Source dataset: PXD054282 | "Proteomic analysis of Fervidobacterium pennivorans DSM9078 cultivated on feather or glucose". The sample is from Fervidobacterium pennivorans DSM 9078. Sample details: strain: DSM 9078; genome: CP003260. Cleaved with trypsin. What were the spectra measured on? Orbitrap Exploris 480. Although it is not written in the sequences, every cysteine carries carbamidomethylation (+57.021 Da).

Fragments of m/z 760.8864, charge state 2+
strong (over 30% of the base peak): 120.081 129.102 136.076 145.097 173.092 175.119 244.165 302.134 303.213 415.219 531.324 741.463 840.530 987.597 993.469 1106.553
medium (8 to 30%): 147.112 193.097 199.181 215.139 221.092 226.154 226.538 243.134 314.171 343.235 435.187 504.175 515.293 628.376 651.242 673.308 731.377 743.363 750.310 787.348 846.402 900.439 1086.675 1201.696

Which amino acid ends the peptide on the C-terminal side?
Residue: lysine (K).

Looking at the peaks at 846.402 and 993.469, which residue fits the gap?
The match is phenylalanine (F): gap 147.067, residue mass 147.068.

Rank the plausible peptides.
TAELIFDDCIVPK (0.99)

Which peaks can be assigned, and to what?
y1 147.112, y2 244.165, y3 343.235, y6 731.377, y7 846.402, y8 993.469, y9 1106.553, b2 173.092, b3 302.134, b4 415.219, y1-H2O 129.102, y2-H2O 226.154, a2 145.097, int(EL-CO) 215.139, int(EL) 243.134, int(AEL) 314.171, int(DDCI) 504.175, immonium F 120.081